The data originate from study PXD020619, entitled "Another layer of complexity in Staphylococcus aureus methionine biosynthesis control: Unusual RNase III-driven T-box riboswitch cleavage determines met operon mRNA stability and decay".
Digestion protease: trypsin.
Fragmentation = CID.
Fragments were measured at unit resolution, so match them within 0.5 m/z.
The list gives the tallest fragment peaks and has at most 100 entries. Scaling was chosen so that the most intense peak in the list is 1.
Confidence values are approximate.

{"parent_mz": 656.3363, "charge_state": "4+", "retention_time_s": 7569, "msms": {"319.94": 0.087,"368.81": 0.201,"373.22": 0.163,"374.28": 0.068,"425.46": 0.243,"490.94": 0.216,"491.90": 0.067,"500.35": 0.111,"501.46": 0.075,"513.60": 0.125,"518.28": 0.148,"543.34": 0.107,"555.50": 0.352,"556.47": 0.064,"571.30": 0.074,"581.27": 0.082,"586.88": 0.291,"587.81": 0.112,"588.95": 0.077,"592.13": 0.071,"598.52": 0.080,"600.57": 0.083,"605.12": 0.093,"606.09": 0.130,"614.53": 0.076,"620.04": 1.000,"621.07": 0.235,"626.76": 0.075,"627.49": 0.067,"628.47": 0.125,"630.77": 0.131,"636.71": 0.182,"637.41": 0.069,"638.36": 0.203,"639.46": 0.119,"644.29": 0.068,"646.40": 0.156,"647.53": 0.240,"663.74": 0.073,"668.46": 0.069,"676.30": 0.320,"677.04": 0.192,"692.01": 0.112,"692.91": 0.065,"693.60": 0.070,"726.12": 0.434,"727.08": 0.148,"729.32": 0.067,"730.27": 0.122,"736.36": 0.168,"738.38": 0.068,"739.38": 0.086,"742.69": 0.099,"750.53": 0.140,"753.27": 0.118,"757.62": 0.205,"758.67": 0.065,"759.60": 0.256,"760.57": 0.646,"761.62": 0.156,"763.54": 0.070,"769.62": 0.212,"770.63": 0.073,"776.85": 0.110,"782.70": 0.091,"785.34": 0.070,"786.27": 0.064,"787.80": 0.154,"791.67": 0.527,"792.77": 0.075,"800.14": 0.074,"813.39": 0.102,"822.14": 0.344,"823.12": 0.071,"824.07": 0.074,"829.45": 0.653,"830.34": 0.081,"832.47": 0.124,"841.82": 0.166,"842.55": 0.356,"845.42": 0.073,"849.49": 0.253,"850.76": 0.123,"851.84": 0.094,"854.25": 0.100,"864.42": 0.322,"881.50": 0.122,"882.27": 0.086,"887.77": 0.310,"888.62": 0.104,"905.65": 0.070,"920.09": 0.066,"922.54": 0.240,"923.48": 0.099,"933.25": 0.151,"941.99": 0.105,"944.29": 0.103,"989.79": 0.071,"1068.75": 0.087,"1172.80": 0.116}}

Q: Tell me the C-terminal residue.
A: Lysine, K.

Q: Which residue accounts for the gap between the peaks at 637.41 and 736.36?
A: The peaks are 98.95 apart, matching valine (V) with residue mass 99.07.

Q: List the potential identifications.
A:
  HIDRDVIMEELVSYYLKEQNK	high

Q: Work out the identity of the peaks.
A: 620.04 is b10^2, 829.45 is y20^3, 760.57 is b13-H2O^2, 791.67 is y19^3, 726.12 is b12^2, 555.50 is b9^2, 822.14 is y13^2, 676.30 is b11^2, 887.77 is y14^2, 759.60 is y6, 849.49 is b7, 425.46 is b7^2, 922.54 is y7, 490.94 is b8^2, 769.62 is b13^2, 757.62 is y12^2, 368.81 is b6^2, 636.71 is y10^2, 736.36 is b6, 646.40 is y5, 518.28 is y4, 832.47 is b7-NH3, 1172.80 is y9 or b19-H2O^2, 944.29 is y15^2, 923.48 is y7 isotope, 637.41 is b5